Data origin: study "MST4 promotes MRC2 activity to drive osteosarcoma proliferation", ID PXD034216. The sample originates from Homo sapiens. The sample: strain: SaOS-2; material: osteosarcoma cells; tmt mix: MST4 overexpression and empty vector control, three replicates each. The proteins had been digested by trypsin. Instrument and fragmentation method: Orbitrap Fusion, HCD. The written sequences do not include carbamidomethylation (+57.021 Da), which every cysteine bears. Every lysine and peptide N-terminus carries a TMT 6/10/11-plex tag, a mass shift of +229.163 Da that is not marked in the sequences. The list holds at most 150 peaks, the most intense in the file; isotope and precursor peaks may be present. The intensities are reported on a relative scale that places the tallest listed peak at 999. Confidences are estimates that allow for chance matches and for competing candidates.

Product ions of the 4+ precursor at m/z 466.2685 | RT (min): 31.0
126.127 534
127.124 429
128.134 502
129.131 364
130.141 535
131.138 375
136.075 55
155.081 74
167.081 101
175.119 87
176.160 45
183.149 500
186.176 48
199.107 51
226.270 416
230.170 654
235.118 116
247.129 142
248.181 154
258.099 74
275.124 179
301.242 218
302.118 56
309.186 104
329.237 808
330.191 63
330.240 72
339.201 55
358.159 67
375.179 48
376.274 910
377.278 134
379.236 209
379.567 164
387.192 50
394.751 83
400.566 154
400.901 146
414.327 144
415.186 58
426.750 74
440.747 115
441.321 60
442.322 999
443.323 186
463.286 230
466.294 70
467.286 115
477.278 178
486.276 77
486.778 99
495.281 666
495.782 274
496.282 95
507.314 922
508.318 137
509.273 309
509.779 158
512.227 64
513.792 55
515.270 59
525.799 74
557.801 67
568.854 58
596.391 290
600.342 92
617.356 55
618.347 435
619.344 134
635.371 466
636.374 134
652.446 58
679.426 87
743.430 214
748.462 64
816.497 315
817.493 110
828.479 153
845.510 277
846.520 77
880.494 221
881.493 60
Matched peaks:
mz,ion
126.127,tag reporter
127.124,tag reporter
128.134,tag reporter
129.131,tag reporter
130.141,tag reporter
131.138,tag reporter
155.081,int PG
230.170,whole tag
235.118,int HP
247.129,int HH-CO
275.124,int HH
301.242,a1
302.118,int PGM(+15.99)
329.237,b1
330.240,b1 13C
339.201,int PIQ
376.274,y1
377.278,y1 13C
414.327,a2
440.747,b6^2
442.322,b2
443.323,b2 13C
507.314,y2
508.318,y2 13C
509.273,b7^2
509.779,b7^2 13C
557.801,b8^2
596.391,b4
618.347,y3-NH3
635.371,y3
636.374,y3 13C
743.430,b5
748.462,y4
828.479,y5-NH3
845.510,y5
846.520,y5 13C
880.494,b6
881.493,b6 13C
Call: VLPGM(+15.99)HHPIQMK, high, 95%; or VLP(+15.99)GMHHPIQMK, very low, 5%
Localization is not certain.
Modifications: oxidation on M5
Molecular formula: C78[13C]8H142N20[15N]2O19S2
Calculated mass: 1861.0472 Da
Share of listed intensity explained: 67%
Bonds covered: 10 of 11
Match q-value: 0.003
Taxon: Homo sapiens